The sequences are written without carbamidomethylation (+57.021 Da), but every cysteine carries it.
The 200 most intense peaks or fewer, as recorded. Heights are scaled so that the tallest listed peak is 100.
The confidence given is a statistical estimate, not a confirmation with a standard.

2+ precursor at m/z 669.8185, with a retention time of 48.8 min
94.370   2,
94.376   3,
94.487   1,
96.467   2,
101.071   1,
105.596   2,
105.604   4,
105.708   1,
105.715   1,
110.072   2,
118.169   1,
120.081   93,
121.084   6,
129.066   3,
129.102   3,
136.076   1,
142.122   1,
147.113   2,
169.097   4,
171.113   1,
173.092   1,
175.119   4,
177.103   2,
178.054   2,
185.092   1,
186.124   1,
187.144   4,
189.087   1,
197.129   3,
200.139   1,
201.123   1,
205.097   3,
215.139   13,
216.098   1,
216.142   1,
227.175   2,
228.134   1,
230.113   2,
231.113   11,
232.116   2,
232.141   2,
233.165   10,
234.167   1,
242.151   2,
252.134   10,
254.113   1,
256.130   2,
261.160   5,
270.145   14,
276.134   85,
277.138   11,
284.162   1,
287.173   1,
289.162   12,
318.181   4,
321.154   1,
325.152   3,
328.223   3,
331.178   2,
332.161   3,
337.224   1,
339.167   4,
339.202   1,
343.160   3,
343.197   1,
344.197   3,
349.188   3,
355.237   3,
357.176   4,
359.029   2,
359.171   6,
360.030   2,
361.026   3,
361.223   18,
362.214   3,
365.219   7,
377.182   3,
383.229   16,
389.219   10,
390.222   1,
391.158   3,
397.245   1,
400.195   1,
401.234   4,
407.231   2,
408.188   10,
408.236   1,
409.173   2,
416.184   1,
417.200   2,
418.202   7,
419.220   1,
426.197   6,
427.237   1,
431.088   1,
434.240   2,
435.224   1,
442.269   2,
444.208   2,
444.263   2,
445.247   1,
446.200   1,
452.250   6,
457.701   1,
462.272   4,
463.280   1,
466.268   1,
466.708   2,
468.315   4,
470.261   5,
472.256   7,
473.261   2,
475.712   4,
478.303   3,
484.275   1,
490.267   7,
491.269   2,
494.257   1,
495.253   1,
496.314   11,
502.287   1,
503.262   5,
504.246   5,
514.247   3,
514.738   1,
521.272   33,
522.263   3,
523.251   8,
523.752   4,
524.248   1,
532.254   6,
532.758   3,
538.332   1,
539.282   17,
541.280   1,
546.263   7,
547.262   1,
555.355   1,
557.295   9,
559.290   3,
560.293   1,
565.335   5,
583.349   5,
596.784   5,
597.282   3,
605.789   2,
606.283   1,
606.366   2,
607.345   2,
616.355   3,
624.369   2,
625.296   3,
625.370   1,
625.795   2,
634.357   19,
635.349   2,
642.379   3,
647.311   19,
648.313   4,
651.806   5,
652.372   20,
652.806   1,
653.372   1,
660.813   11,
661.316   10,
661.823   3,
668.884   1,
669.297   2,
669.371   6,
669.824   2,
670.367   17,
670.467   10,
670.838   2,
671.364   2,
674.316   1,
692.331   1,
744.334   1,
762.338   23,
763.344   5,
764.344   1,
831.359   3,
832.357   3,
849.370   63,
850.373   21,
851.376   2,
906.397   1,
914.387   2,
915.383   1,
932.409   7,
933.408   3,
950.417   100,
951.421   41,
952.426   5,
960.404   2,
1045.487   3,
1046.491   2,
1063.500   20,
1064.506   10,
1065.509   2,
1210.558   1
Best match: AGFLTSDTQEGGR
Estimated probability: 99%
Modified residues: none | Chemical formula: C55H87N17O22 | Calculated mass: 1337.6212 Da | Precursor error: +1.0 ppm | Explained intensity: 62% | Backbone bonds with an ion: 11 of 12 | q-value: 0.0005 | Neutral mass: 1337.622 Da | Residues whose order the peaks leave open: A1-G2
Explained peaks: a(2) 101.071, imm F 120.081, imm F iso1 121.084, b(2) 129.066, y(1) 175.119, GF-CO internal 177.103, LT-CO internal 187.144, TS internal 189.087, LT-H2O internal 197.129, GF internal 205.097, LT internal 215.139, LT internal iso1 216.142, TQ internal 230.113, y(2) 232.141, FL-CO internal 233.165, FL-CO internal iso1 234.167, FL internal 261.160, b(3) 276.134, b(3) iso1 277.138, y(3) 289.162, GFL internal 318.181, a(4) 361.223, b(4) 389.219, b(4) iso1 390.222, y(4)-H2O 400.195, y(8)-H2O++ 416.184, LTSD internal 417.200, y(4) 418.202, a(5) 462.272, y(9)-H2O++ 466.708, b(5)-H2O 472.256, b(5)-H2O iso1 473.261, y(9)++ 475.712, b(5) 490.267, b(5) iso1 491.269, y(10)-H2O++ 523.251, y(10)-H2O++ iso1 523.752, y(10)++ 532.254, y(10)++ iso1 532.758, y(5) 546.263, y(5) iso1 547.262, b(6)-H2O 559.290, b(6)-H2O iso1 560.293, y(11)-H2O++ 596.784, y(11)-H2O++ iso1 597.282, y(11)++ 605.789, y(12)-H2O++ 625.296, y(12)-H2O++ iso1 625.795, y(6) 647.311, y(6) iso1 648.313, prec-H2O++ 660.813, prec-H2O++ iso1 661.316, prec-H2O++ iso2 661.823, b(7)-H2O 674.316, b(7) 692.331, y(7)-H2O 744.334, y(7) 762.338, y(7) iso1 763.344, y(7) iso2 764.344, y(8)-H2O 831.359, y(8)-H2O iso1 832.357, y(8) 849.370, y(8) iso1 850.373, y(8) iso2 851.376, y(9)-H2O 932.409, y(9)-H2O iso1 933.408, y(9) 950.417, y(9) iso1 951.421, y(9) iso2 952.426, y(10)-H2O 1045.487, y(10)-H2O iso1 1046.491, y(10) 1063.500, y(10) iso1 1064.506, y(10) iso2 1065.509

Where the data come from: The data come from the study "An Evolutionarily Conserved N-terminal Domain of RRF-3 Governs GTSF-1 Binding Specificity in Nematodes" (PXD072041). Organisms in this study: Caenorhabditis briggsae and Pristionchus pacificus. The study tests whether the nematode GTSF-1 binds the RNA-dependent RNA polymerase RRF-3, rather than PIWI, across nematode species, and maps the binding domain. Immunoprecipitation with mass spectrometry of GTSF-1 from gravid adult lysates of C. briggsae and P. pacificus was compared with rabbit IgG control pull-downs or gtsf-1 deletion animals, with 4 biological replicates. Experimental condition: material: whole animals (gravid adults); genotype: wild type; treatment: IgG control (rabbit IgG); time: adult; extract: immunoprecipitation. Protease used: trypsin. Fragmentation: HCD; instrument: Q Exactive Plus.